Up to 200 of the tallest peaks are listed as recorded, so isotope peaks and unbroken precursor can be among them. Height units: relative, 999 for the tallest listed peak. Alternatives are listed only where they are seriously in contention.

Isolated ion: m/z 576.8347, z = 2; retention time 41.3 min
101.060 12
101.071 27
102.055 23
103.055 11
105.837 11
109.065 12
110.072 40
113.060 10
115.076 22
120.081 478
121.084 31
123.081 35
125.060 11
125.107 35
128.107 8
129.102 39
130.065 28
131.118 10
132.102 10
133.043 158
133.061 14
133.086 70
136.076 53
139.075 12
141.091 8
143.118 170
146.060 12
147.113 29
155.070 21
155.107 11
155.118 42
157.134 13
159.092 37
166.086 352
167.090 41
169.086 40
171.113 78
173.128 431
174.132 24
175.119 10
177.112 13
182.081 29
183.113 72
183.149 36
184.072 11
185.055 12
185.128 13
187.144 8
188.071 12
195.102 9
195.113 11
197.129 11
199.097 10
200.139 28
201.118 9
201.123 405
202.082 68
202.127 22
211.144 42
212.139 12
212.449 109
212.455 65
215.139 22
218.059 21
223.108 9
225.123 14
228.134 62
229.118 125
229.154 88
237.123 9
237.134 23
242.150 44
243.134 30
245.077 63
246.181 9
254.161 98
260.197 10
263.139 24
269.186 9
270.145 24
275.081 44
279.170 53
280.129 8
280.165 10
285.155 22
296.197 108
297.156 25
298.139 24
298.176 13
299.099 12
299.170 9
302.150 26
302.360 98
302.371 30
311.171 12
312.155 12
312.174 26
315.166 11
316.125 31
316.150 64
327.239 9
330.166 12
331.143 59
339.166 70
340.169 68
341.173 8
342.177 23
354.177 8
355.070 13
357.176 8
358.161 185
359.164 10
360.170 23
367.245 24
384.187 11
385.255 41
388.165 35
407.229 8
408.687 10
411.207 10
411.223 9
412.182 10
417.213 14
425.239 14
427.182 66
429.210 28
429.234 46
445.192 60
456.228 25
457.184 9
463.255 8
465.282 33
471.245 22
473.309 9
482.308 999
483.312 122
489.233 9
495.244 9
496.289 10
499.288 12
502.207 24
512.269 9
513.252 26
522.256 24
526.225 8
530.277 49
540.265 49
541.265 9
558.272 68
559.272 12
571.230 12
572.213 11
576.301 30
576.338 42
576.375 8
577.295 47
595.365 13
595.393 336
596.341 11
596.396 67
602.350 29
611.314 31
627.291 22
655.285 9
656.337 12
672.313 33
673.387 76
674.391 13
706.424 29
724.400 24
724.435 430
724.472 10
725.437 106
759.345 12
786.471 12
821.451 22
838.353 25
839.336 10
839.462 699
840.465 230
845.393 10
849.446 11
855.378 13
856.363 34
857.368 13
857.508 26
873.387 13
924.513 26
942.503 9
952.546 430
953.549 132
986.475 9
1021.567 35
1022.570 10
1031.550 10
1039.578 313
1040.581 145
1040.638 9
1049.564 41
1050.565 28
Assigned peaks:
102.06: imm. E
132.10: y1+
173.13: a2+
174.13: a2+ isotope
183.11: b2-H2O+
201.12: b2+
202.13: b2+ isotope
211.14: y2-H2O+
215.14: internal EL-CO
225.12: internal EL-H2O
229.12: internal LD
229.15: y2+
243.13: internal EL
245.08: internal DE
254.16: internal PR
296.20: b3-H2O+
298.14: internal SLD-H2O
316.15: internal SLD
358.16: internal LDE
359.16: internal LDE isotope
367.25: y3-H2O+
385.26: y3+
411.22: b4-H2O+
429.23: b4+
445.19: internal SLDE
465.28: y4-NH3+
471.25: internal LDEL
482.31: y4+
483.31: y4+ isotope
496.29: internal ELPR
540.27: b5-H2O+
541.27: b5-H2O+ isotope
558.27: b5+
559.27: b5+ isotope
595.39: y5+
596.40: y5+ isotope
706.42: y6-H2O+
724.44: y6+
725.44: y6+ isotope
821.45: y7-H2O+
839.46: y7+
840.47: y7+ isotope
924.51: b8+
952.55: y8+
953.55: y8+ isotope
1021.57: b9+
1022.57: b9+ isotope
1039.58: y9+
1040.58: y9+ isotope
Candidate: LSLDELPRPL, 99%
Precursor mass error: -0.2 ppm; Matched intensity: 58%; Backbone bonds with an ion: 9 of 9; Precursor neutral mass: 1151.655 Da; Residues whose order the peaks leave open: none

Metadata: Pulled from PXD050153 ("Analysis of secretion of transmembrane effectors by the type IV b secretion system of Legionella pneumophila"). Sample source (organism): Legionella pneumophila. The protease used was trypsin. Spectra were recorded on Q Exactive using HCD fragmentation.